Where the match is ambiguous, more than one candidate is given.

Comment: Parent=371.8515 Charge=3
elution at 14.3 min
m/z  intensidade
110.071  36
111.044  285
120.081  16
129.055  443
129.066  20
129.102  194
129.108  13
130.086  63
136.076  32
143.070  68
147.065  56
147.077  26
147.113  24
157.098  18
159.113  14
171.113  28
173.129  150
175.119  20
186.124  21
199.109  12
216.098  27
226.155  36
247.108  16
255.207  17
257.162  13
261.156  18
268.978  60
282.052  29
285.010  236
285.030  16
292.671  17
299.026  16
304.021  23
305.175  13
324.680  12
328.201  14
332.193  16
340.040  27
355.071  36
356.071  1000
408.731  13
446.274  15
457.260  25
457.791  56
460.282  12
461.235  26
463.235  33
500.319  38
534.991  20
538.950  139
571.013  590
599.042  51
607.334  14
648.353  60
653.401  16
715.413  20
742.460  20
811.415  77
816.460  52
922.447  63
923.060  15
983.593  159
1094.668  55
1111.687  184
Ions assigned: 147.113 y1, 261.156 y2, 332.193 y3, 463.235 y4, 648.353 y6, 324.680 y6++, 811.415 y7, 129.102 y1-H2O, 130.086 y1-NH3, 922.447 y8-NH3, 147.077 a2, 136.076 imm Y
First choice: SSQYGKMANK (prob. 0.90)
PTMs: none
Precursor error: +3.8 ppm
Matched intensity: 13%
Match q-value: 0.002
Neutral mass: 1112.533 Da
Stretches of unproven order: S1-Q3, G5-K6

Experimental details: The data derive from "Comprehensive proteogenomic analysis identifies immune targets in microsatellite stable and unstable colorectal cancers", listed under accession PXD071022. Origin (species): Homo sapiens. No digest: the peptides were measured without adding a protease. The instrument was Orbitrap Ascend.